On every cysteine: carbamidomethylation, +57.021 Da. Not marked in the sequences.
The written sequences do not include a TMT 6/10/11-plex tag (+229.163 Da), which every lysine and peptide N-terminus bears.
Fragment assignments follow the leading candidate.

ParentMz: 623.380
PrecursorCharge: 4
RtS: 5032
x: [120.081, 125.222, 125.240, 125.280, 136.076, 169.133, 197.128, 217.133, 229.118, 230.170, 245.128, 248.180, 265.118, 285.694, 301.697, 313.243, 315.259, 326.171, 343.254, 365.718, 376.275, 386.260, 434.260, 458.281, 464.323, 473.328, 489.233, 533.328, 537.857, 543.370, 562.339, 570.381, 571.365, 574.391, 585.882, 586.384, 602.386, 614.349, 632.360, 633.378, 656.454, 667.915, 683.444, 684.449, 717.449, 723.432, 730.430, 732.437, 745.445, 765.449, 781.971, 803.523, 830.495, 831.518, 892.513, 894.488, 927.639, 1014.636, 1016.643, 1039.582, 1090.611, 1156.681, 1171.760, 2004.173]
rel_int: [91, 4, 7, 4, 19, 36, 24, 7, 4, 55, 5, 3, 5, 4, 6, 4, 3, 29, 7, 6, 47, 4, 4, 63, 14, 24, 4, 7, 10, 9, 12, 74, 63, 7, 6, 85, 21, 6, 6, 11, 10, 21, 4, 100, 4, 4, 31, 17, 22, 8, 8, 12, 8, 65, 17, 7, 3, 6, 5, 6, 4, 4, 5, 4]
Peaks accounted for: immonium F = 120.081, immonium Y = 136.076, internal PV-CO = 169.133, internal PV = 197.128, internal FP-CO = 217.133, internal DI = 229.118, intact tag = 230.170, internal FP = 245.128, y3++ = 285.694, a1 = 315.259, internal PVE = 326.171, b1 = 343.254, y1 = 376.275, b2 = 458.281, y4++ = 464.323, y2 = 473.328, internal PVEY = 489.233, y5++ = 537.857, a3 = 543.370, y3 = 570.381, b3 = 571.365, y6++ = 586.384, internal PFK = 602.386, a4 = 656.454, y7++ = 667.915, b4 = 684.449, y8-H2O++ = 723.432, y8++ = 732.437, internal YPFK = 765.449, y9++ = 781.971, a5 = 803.523, y10++ = 830.495, b5 = 831.518, y4 = 927.639, b8 = 1156.681, y6 = 1171.760
Possible identities:
1. IDILFPVEYPFKPPK - 99%
Molecular formula: C115[13C]12H195N20[15N]3O27
Share of listed intensity explained: 82%
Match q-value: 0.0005
Organism: Gadus morhua
Precursor neutral mass: 2489.491 Da

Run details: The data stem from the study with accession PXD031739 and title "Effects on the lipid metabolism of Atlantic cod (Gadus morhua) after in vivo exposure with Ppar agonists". Organism of origin: Gadus morhua. The digestion used trypsin. The fragmentation method was HCD, and the measurements were made on Q Exactive.